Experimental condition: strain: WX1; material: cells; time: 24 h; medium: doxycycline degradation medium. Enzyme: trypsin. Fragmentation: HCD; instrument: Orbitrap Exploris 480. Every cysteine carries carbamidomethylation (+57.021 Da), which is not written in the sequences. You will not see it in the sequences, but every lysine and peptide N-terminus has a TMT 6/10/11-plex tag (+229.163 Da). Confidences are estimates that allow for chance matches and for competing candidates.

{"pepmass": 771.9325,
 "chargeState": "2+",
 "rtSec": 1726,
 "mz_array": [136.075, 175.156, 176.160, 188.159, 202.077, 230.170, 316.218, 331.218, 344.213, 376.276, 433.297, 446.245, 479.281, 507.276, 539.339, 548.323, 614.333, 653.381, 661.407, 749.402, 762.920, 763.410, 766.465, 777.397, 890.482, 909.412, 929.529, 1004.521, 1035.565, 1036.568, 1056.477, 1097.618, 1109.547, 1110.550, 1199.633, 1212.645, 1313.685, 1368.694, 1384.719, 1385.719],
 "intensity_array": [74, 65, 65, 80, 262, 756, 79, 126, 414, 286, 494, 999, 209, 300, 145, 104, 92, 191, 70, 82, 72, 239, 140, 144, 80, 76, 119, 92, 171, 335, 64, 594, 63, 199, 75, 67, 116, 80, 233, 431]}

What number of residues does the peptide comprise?
The peptide is 9 residues long.

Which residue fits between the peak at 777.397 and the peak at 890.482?
Observed 113.085, residue mass 113.084, matched to leucine or isoleucine (L/I).

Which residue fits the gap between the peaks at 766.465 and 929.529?
Observed difference: 163.064. Matching residue: tyrosine (Y). Residue mass: 163.063.

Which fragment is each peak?
y1 +K at 376.276 | y2 +Y at 539.339 | y3 +N at 653.381 | y4 +L at 766.465 | y5 +Y at 929.529 | y7 +PA at 1097.618 | y8 +D at 1212.645 | b1 +T at 331.218 | b2 +D at 446.245 | b4 +PA at 614.333 | b5 +Y at 777.397 | b6 +L at 890.482 | b7 +N at 1004.521 | a5 at 749.402 | parent-H2O²⁺ at 762.920 | immonium Y at 136.075 | tag ion at 230.170

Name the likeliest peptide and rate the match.
#1 TDPAYLNYK | 99%

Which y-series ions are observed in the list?
y1, y2, y3, y4, y5, y7 and y8.

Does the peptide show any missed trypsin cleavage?
No missed sites.

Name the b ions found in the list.
b1, b2, b4, b5, b6 and b7.